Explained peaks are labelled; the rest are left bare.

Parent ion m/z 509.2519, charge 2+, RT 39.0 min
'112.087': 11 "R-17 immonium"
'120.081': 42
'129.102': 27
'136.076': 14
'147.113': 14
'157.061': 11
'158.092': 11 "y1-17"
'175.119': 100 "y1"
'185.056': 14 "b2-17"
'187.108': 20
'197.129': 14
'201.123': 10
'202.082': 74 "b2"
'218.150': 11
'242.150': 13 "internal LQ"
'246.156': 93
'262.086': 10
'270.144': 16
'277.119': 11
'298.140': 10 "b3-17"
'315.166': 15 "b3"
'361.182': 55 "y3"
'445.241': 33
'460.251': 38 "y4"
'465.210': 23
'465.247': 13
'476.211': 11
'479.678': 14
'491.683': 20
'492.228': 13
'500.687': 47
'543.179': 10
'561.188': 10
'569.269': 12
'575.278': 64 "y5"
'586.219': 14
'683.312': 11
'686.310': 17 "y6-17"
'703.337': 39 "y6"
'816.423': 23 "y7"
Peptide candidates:
1. SNLQDVADR - confident
Mods: none
Calculated monoisotopic mass: 1016.4887 Da
Explained intensity: 48%
Bonds covered: 6 of 8
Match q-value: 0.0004
Precursor neutral mass: 1016.489 Da
Stretches of unproven order: S1-N2, A7-D8

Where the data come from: Proteolysis was carried out with trypsin. Instrument: Q Exactive HF.